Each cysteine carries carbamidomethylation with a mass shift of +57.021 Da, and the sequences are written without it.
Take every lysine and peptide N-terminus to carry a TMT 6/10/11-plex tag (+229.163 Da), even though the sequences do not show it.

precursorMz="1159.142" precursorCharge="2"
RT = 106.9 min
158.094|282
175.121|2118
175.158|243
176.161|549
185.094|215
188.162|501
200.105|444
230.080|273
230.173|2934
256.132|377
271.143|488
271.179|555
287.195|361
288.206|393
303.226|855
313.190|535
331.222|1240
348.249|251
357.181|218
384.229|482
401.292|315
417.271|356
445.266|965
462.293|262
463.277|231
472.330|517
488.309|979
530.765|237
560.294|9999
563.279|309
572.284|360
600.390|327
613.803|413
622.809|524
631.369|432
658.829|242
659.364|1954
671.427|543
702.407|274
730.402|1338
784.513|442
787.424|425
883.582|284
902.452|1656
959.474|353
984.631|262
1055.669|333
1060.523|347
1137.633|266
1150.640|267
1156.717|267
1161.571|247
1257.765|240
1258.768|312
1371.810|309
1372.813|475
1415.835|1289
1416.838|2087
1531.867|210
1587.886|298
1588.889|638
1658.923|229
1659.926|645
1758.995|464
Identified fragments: 175.121 (y1); 288.206 (y2); 401.292 (y3); 472.330 (y4); 600.390 (y5); 671.427 (y6); 784.513 (y7); 883.582 (y8); 984.631 (y9); 1055.669 (y10); 1156.717 (y11); 1257.765 (y12); 1415.835 (y14); 1587.886 (y16); 1658.923 (y17); 331.222 (b1); 445.266 (b2); 560.294 (b3); 659.364 (b4); 730.402 (b5); 787.424 (b6); 902.452 (b7); 959.474 (b8); 1060.523 (b9); 1161.571 (b10); 158.094 (y1-NH3); 271.179 (y2-NH3); 303.226 (a1); 417.271 (a2); 631.369 (a4); 702.407 (a5); 1150.640 (precursor-NH3++); 200.105 (internal AQ); 230.080 (internal ND); 271.143 (internal AQA); 313.190 (internal LAQ); 384.229 (internal LAQA); 230.173 (whole tag); 1258.768 (y12 iso1); 1416.838 (y14 iso1)
Best match: TNDVAGDGTTTATVLAQAIIR - near certain, 99%
Modifications: only the fixed ones
Molecular formula: C95[13C]4H170N27[15N]O35
Calculated mass: 2316.2488 Da
Bonds covered: 20 of 20
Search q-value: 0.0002
Protein: Chaperonin GroEL (groEL, B8FNT7)
Protein positions: 80-100
Protein's organism: Desulfitobacterium hafniense
Measured neutral mass: 2316.269 Da
Order not fixed by the main ion series: none

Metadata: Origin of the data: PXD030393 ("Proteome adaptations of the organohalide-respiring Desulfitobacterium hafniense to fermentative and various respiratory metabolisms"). The biological material was derived from Desulfitobacterium hafniense DCB-2. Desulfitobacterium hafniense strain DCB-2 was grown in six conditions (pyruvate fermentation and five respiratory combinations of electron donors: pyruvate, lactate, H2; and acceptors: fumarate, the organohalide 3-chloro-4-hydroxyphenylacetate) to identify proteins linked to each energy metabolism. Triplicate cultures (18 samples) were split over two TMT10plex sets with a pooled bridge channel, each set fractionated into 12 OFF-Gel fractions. Conditions of this sample: strain: DCB-2; material: cells; extract: OFF-Gel peptide fraction; fraction: 01. The peptides come from proteins digested with trypsin. Instrument: Orbitrap Fusion Lumos, HCD.